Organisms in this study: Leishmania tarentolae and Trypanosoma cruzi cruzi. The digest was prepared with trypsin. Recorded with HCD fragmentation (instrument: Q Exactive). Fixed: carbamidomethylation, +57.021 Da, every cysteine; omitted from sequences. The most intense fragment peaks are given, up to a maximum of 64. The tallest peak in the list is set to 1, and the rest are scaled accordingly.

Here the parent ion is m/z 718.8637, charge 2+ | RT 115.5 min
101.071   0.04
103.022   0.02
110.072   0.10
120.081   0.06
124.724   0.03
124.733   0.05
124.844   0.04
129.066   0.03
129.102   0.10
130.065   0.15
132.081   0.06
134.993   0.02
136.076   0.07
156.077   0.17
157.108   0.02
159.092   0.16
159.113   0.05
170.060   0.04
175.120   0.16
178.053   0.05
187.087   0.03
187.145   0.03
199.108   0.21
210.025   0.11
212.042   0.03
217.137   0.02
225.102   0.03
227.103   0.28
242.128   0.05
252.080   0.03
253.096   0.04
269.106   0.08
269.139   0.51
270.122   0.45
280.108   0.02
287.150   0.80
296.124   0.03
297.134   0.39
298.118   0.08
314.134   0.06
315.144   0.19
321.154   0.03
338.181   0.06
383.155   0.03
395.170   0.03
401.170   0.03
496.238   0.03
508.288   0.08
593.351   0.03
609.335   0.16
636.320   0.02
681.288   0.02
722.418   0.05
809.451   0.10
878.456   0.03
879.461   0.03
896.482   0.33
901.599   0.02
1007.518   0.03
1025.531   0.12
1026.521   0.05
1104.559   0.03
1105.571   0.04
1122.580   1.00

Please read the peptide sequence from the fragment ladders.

A precursor at m/z 718.8637 with charge 2+ means a neutral mass of 1435.713 Da.

y series, read from the C-terminus, beginning at water plus a proton (19.018):
y1 175.120: +156.102 = R
y2 338.181: +163.061 = Y
y4 508.288: +170.107 = a gap that could be A + V, or G + L/I
y5 609.335: +101.047 = T
y6 722.418: +113.083 = L/I
y7 809.451: +87.033 = S
y8 896.482: +87.031 = S
y9 1025.531: +129.049 = E
y10 1122.580: +97.049 = P
Step from the last y ion to MH+: 314.14 = a gap that could be Q + W

Reading, N- to C-terminus: [314.14 Da]PESSLT[170.107 Da]YR (unresolved stretches are given as masses). Mass does not tell L from I, so L stands for either.

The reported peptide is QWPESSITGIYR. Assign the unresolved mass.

- QW: calculated 314.138, observed 314.14
- GI: calculated 170.106, observed 170.107
Its calculated mass is 1435.710 Da, and the precursor gives 1435.713.

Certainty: very strong, 99%
Marked peaks:
y(10) 1122.580
a(2) 287.150
b(2)-H2O 297.134
y(8) 896.482
int(PE) 227.103
int(PE-CO) 199.108
b(2) 315.144
y(1) 175.120
Imm-W 159.092
y(5) 609.335
y(9) 1025.531
y(7) 809.451
y(4) 508.288
b(2)-NH3 298.118
Imm-Y 136.076
int(PES) 314.134
y(2) 338.181
y(6) 722.418
a(1) 101.071
y(10)-H2O+i 1105.571
b(3)-NH3 395.170
y(9)-H2O 1007.518
y(10)-H2O 1104.559
y(8)-NH3 879.461
int(PES-H2O) 296.124
y(2)-NH3 321.154
y(1)-H2O 157.108